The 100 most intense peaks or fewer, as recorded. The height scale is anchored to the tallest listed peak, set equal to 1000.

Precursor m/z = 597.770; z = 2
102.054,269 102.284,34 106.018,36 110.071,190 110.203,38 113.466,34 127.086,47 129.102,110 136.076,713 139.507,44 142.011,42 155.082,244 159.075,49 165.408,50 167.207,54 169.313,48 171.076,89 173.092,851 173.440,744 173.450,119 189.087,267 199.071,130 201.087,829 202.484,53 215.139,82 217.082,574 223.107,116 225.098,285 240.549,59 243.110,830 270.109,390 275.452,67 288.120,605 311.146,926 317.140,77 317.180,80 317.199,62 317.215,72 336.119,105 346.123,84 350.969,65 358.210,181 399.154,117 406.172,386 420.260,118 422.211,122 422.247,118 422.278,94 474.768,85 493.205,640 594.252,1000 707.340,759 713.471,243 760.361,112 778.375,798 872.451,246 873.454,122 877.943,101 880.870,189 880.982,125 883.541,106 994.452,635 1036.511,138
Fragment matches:
| m/z | ion |
|---|---|
| 243.110 | y2 |
| 406.172 | y3 |
| 493.205 | y4 |
| 594.252 | y5 |
| 707.340 | y6 |
| 778.375 | y7 |
| 994.452 | y9 |
| 201.087 | b2 |
| 288.120 | b3 |
| 225.098 | y2-H2O |
| 760.361 | y7-H2O |
| 270.109 | b3-H2O |
| 399.154 | b4-H2O |
| 173.092 | a2 |
| 171.076 | int. TS-H2O |
| 189.087 | int. TS |
| 199.071 | int. ES-H2O |
| 215.139 | int. LT |
| 217.082 | int. ES |
| 346.123 | int. ESE |
| 102.054 | E immonium |
| 110.071 | H immonium |
| 136.076 | Y immonium |
Leading candidate: AESEALTSYSH
Estimated probability: 99%
Modified residues: none
Molecular formula: C50H75N13O21
Calculated monoisotopic mass: 1193.5200 Da
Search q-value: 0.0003
Source protein: Voltage-gated chloride channel TMC4 (TMC4, Q7Z404)
Location: 283-293
Observed mass: 1193.525 Da
Order not fixed by the main ion series: A1-E2, S10-H11

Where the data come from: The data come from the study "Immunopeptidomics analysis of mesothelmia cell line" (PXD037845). Species: Homo sapiens. No protease was added before measurement. Instrument used: Orbitrap Fusion.